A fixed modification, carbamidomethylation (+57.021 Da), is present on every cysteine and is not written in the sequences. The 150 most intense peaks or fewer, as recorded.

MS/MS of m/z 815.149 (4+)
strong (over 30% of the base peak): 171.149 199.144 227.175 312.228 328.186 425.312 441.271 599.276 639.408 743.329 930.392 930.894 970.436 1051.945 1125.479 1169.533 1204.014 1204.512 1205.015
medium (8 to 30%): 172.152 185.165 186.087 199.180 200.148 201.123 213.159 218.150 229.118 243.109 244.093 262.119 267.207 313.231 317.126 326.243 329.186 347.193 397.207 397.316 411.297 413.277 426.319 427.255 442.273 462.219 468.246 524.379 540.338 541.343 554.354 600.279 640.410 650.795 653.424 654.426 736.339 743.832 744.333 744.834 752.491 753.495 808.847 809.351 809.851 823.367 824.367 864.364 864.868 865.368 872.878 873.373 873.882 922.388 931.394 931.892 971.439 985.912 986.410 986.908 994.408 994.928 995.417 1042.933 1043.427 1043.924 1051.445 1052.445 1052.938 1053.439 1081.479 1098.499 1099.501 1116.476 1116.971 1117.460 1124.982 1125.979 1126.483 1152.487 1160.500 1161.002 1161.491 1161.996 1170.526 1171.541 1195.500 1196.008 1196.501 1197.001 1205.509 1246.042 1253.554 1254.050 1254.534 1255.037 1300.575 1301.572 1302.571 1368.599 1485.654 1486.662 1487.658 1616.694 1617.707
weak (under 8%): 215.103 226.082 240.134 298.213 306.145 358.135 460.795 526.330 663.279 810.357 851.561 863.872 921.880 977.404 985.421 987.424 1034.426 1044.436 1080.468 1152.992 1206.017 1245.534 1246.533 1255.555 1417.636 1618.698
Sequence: VVILVDIVSAFNQDQMGQMAQFSHHDEAK
Confidence: 99%
Runners-up: none close
Mods: none | Formula: C142H221N39O45S2 | Share of listed intensity explained: 84% | From protein: Purine-binding chemotaxis protein CheW (cheW, Q6MHR9) | Observed mass: 3256.567 Da | Residues the ladder does not order: G17-Q18, A28-K29
Peaks accounted for:
171.149,a2
172.152,a2 isotope
185.165,internal VI-CO
186.087,internal GQ
199.144,b2
199.180,internal IL-CO
200.148,b2 isotope
201.123,y2-NH3
213.159,internal VI
215.103,internal VD
218.150,y2
227.175,internal IL
229.118,internal DI
243.109,internal NQ
244.093,internal QD
262.119,internal FN
306.145,internal SAF
312.228,b3
313.231,b3 isotope
317.126,internal QMG
326.243,internal VIL
328.186,internal LVD
347.193,y3
358.135,internal NQD
397.316,a4
425.312,b4
426.319,b4 isotope
427.255,internal VDIV
441.271,internal ILVD
442.273,internal ILVD isotope
462.219,y4
524.379,b5
599.276,y5
600.279,y5 isotope
639.408,b6
640.410,b6 isotope
650.795,y11++
663.279,y17+++
736.339,y6
743.329,y13++
743.832,y13++ isotope
744.333,y13++ 2nd isotope
744.834,y13++ 3rd isotope
752.491,b7
753.495,b7 isotope
808.847,y14++
809.351,y14++ isotope
809.851,y14++ 2nd isotope
810.357,y14++ 3rd isotope
823.367,y7
824.367,y7 isotope
851.561,b8
863.872,y15-H2O++
864.364,y15-NH3++
864.868,y15-NH3++ isotope
865.368,y15-NH3++ 2nd isotope
872.878,y15++
873.373,y15++ isotope
873.882,y15++ 2nd isotope
921.880,y16-NH3++
922.388,y16-NH3++ isotope
930.392,y16++
930.894,y16++ isotope
931.394,y16++ 2nd isotope
931.892,y16++ 3rd isotope
970.436,y8
971.439,y8 isotope
985.421,y17-H2O++
985.912,y17-NH3++
986.410,y17-NH3++ isotope
986.908,y17-NH3++ 2nd isotope
1042.933,y18-NH3++
1043.427,y18-NH3++ isotope
1043.924,y18-NH3++ 2nd isotope
1051.445,y18++
1051.945,y18++ isotope
1052.445,y18++ 2nd isotope
1052.938,y18++ 3rd isotope
1081.479,y9-NH3
1098.499,y9
1099.501,y9 isotope
1124.982,y19++
1125.479,y19++ isotope
1125.979,y19++ 2nd isotope
1126.483,y19++ 3rd isotope
1160.500,y20++
1161.002,y20++ isotope
1169.533,y10
1195.500,y21-NH3++
1196.008,y21-NH3++ isotope
1196.501,y21-NH3++ 2nd isotope
1197.001,y21-NH3++ 3rd isotope
1204.014,y21++
1204.512,y21++ isotope
1205.015,y21++ 2nd isotope
1205.509,y21++ 3rd isotope
1253.554,y22++
1254.050,y22++ isotope
1300.575,y11
1301.572,y11 isotope
1302.571,y11 2nd isotope
1485.654,y13
1486.662,y13 isotope
1487.658,y13 2nd isotope
1616.694,y14
1617.707,y14 isotope
1618.698,y14 2nd isotope

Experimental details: Conditions of this sample: organism: Bdellovibrio bacteriovorus; material: cells; extract: whole cell extract; method: Q Exactive, HCD, 120 min gradient. The peptides come from proteins digested with trypsin. Fragmentation by HCD.